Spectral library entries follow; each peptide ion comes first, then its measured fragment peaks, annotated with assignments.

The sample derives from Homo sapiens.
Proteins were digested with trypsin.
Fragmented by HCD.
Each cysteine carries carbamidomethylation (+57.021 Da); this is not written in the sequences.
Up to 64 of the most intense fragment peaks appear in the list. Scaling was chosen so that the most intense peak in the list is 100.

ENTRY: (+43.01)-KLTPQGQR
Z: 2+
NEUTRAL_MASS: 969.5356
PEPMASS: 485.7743
m/z | norm. int. | annotation
---: | ---: | ---:
101.072 | 2 | Imm-Q
110.072 | 2 | 
112.088 | 6 | Imm-R-NH3
115.087 | 2 | 
120.081 | 4 | 
127.087 | 31 | 
129.103 | 31 | 
129.113 | 2 | Imm-R
136.076 | 5 | 
144.113 | 11 | a1
157.097 | 17 | 
157.108 | 2 | y1-H2O
167.082 | 2 | 
171.114 | 3 | internal TP-CO
173.129 | 14 | 
175.119 | 19 | y1
185.092 | 14 | 
199.108 | 3 | internal TP
201.124 | 6 | 
215.140 | 4 | internal LT
221.556 | 8 | 
226.120 | 5 | internal PQ
228.182 | 2 | 
230.150 | 4 | 
240.171 | 64 | 
257.197 | 11 | a2
268.166 | 29 | b2-NH3
274.188 | 5 | 
284.646 | 3 | y5-NH3++
285.193 | 2 | b2
293.159 | 40 | y5++
294.659 | 24 | 
323.208 | 2 | 
329.170 | 2 | 
334.679 | 11 | y6-H2O++
335.176 | 2 | 
341.220 | 3 | 
343.683 | 9 | y6++
360.199 | 12 | y3
369.214 | 18 | b3-NH3
385.730 | 2 | 
386.240 | 2 | b3
386.702 | 10 | 
390.209 | 4 | b7-NH3++
416.262 | 2 | 
464.273 | 2 | 
468.255 | 2 | 
471.236 | 3 | y4-NH3
488.258 | 13 | y4
491.259 | 8 | 
568.287 | 4 | y5-NH3
585.310 | 100 | y5
588.310 | 47 | 
642.351 | 40 | 
668.348 | 5 | y6-H2O
669.336 | 3 | y6-NH3
675.341 | 18 | 
685.331 | 3 | 
686.358 | 57 | y6
766.324 | 2 | 
770.450 | 5 | 
772.395 | 26 | 
799.444 | 12 | y7
859.418 | 2 | 
Probability: 99%

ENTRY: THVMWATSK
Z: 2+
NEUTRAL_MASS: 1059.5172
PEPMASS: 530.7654
m/z | norm. int. | annotation
---: | ---: | ---:
110.072 | 13 | Imm-H
122.072 | 3 | 
129.103 | 11 | y1-H2O
130.066 | 2 | 
130.087 | 5 | y1-NH3
138.067 | 2 | 
147.113 | 10 | y1
150.067 | 2 | 
159.092 | 5 | Imm-W
166.062 | 8 | 
167.093 | 15 | 
175.120 | 3 | 
178.062 | 3 | 
193.110 | 3 | 
195.089 | 29 | 
204.078 | 4 | 
209.140 | 6 | internal HV-CO
211.120 | 10 | a2
216.135 | 4 | y2-H2O
221.104 | 8 | b2-H2O
222.088 | 17 | 
234.146 | 14 | y2
237.137 | 5 | internal HV
239.115 | 100 | b2
280.142 | 7 | 
288.204 | 5 | 
290.210 | 2 | 
317.182 | 2 | y3-H2O
318.129 | 3 | internal MW
320.173 | 4 | b3-H2O
335.194 | 19 | y3
338.183 | 35 | b3
359.174 | 2 | internal WAT
372.171 | 3 | 
381.189 | 5 | 
388.218 | 3 | y4-H2O
389.166 | 4 | internal MWA
400.238 | 3 | 
401.244 | 4 | 
406.232 | 13 | y4
417.196 | 3 | internal VMW
469.224 | 5 | b4
471.243 | 4 | y8-H2O++
472.205 | 2 | 
480.244 | 25 | y8++
488.235 | 3 | internal VMWA
490.215 | 2 | internal MWAT
500.241 | 3 | 
512.274 | 4 | 
512.757 | 2 | 
514.244 | 2 | 
521.761 | 4 | prec-H2O++
571.268 | 2 | 
574.301 | 3 | y5-H2O
589.284 | 1 | 
592.312 | 16 | y5
633.324 | 3 | 
655.298 | 4 | 
705.340 | 5 | y6-H2O
723.353 | 40 | y6
726.346 | 7 | b6
804.405 | 6 | y7-H2O
809.381 | 3 | b7-H2O
822.421 | 65 | y7
Probability: 99%